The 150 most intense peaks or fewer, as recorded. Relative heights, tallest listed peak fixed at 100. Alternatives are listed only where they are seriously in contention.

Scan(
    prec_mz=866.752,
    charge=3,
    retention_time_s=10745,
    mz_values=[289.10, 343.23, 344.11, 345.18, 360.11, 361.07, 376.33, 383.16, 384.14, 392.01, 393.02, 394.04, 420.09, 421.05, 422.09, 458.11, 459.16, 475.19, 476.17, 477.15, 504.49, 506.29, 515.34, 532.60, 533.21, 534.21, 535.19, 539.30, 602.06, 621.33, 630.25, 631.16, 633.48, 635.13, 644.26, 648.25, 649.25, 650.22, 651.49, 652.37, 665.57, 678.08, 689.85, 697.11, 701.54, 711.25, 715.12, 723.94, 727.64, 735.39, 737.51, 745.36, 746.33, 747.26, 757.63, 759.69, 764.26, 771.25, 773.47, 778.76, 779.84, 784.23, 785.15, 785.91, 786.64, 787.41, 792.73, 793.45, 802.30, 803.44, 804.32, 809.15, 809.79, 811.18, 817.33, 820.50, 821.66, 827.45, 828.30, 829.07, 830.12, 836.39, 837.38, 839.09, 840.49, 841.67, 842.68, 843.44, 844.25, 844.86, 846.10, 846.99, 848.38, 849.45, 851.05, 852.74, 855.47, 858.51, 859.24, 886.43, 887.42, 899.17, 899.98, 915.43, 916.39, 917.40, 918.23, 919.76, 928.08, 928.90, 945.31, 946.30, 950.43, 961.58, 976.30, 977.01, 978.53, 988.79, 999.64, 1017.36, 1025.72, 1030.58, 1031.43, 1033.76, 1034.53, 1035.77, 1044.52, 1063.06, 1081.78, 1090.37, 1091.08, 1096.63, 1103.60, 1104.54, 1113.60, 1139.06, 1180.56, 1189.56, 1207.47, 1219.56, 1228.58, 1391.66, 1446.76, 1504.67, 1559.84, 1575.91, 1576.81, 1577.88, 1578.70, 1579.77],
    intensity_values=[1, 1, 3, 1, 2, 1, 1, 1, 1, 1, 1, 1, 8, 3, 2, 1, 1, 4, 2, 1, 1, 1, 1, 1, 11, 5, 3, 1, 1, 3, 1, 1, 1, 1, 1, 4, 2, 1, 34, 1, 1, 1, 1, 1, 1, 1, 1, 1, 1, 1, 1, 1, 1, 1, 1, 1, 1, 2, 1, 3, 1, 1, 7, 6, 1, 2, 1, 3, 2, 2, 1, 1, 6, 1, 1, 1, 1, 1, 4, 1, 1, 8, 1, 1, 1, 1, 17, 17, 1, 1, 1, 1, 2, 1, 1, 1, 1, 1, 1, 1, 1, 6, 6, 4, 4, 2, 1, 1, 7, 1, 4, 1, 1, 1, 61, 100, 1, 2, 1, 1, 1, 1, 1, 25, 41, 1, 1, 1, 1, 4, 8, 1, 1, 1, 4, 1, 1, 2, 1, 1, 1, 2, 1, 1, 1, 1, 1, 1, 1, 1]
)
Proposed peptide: [+42.0106]-MDMLDPGLDPAASATAAAAASHDK[+229.1629] (confidence 90%)
Modifications: acetylation on the N-terminus and a TMT 6/10/11-plex tag on K24 | Elemental formula: C106[13C]4H177N28[15N]O39S2 | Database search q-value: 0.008 | Protein: Upstream stimulatory factor 2 (USF2, Q15853) | Protein positions: 1-24 | Taxon: Homo sapiens | Measured neutral mass: 2597.234 Da
Matched peaks: {"420.09": "b3", "421.05": "b3 iso1", "533.21": "b4", "534.21": "b4 iso1", "648.25": "b5", "651.49": "y19^3+", "785.15": "y15^2+", "802.30": "b7", "842.68": "y16^2+", "899.17": "y17^2+", "915.43": "b8", "976.30": "y19^2+", "977.01": "b21-18^2+", "1033.76": "y20^2+", "1090.37": "y21^2+"}

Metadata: The specimen is from Homo sapiens. The study develops small-molecule molecular glues that reprogram the CRL4-CRBN E3 ligase to degrade the Treg transcription factor Helios. Global proteomics in Jurkat cells treated with DMSO (triplicate) or 1 µM of compound ALV1 or ALV2 for 4 hours assesses degradation selectivity, with all conditions multiplexed in one TMT 11-plex pool analysed as 24 fractions. The sample: run type: fraction series; strain: Jurkat; material: cells; health: T-cell acute lymphoblastic leukemia cell line; time: 4 hours; tmt channels: vehicle (DMSO) x3, ALV1 1 µM, ALV2 1 µM; fraction: 5. Digestion of the proteins employed trypsin. Instrument: Orbitrap Fusion Lumos, CID. Fragment tolerance: 0.5 m/z.